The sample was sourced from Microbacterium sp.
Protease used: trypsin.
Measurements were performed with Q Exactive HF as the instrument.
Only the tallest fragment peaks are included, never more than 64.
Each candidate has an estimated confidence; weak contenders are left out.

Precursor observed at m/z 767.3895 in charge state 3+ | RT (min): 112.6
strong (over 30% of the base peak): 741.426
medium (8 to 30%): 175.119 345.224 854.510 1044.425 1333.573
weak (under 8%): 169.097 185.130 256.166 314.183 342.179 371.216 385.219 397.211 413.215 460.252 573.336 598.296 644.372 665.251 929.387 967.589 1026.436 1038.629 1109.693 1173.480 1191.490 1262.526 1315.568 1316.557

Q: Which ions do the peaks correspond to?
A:
ion	m/z
internal-PA	169.10
y1	175.12
internal-LA	185.13
internal-AAL	256.17
a5	314.18
b5	342.18
y3	345.22
y7^2+	371.22
a6	385.22
internal-PALD	397.21
b6	413.22
y4	460.25
y5	573.34
b8	598.30
y6	644.37
y7	741.43
y8	854.51
b11	929.39
y9	967.59
y10	1038.63
b12	1044.43
b13-H2O	1173.48
b13	1191.49
b14	1262.53
b15-H2O	1315.57
b15	1333.57

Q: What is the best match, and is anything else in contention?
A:
1. GGGGLAGQSDEDFAALLPALDAVR (0.99)

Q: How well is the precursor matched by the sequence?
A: m/z calculated: 767.3888. Resulting error: +1.0 ppm.

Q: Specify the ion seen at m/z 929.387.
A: The ion at m/z 929.387 is b11, corresponding to the first 11 residues (GGGGLAGQSDE), charge 1+.